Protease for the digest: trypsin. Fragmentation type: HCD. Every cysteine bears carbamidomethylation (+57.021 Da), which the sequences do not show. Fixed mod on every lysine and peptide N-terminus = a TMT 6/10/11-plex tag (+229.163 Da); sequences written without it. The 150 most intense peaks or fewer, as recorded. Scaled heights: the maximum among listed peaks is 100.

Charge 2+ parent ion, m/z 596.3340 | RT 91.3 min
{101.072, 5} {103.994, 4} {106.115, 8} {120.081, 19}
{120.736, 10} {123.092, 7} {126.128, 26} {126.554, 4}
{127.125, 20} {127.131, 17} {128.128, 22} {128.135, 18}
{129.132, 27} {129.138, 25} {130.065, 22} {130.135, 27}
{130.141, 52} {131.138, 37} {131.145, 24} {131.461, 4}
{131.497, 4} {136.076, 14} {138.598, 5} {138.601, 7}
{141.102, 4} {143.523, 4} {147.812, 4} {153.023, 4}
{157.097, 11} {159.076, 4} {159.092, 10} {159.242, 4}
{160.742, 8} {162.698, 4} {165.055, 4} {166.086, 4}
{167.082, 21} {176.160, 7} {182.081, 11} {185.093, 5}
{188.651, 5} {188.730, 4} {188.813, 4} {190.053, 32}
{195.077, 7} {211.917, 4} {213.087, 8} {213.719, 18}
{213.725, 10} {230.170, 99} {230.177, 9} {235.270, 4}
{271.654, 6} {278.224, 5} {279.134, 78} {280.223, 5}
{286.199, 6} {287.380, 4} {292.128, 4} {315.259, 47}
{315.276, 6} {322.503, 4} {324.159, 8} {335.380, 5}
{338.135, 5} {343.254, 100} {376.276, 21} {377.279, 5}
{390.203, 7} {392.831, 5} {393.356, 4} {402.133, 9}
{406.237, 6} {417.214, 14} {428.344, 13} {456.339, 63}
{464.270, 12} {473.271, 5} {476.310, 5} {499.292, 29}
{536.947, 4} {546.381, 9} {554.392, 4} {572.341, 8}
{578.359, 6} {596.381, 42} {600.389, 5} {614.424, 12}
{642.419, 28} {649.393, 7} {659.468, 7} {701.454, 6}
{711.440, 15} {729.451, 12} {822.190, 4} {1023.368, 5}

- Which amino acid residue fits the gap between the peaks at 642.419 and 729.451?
  Gap 87.032: serine (S), residue mass 87.032.

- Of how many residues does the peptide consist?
  8 residues long.

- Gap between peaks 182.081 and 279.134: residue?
  They sit 97.053 apart, and that matches proline (P) (residue mass 97.053).

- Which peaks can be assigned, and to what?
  [(182.081, "y(1)"), (279.134, "y(2)"), (343.254, "b(1)"), (456.339, "b(2)"), (642.419, "b(3)"), (729.451, "b(4)"), (711.440, "b(4)-18"), (315.259, "a(1)"), (428.344, "a(2)"), (614.424, "a(3)"), (701.454, "a(4)"), (136.076, "imm. Y"), (159.092, "imm. W"), (230.170, "tag ion"), (126.128, "tag reporter"), (127.125, "tag reporter"), (127.131, "tag reporter"), (128.128, "tag reporter"), (128.135, "tag reporter"), (129.132, "tag reporter"), (129.138, "tag reporter"), (130.135, "tag reporter"), (130.141, "tag reporter"), (131.138, "tag reporter"), (131.145, "tag reporter")]

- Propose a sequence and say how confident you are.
    LIWSPSPY (98%)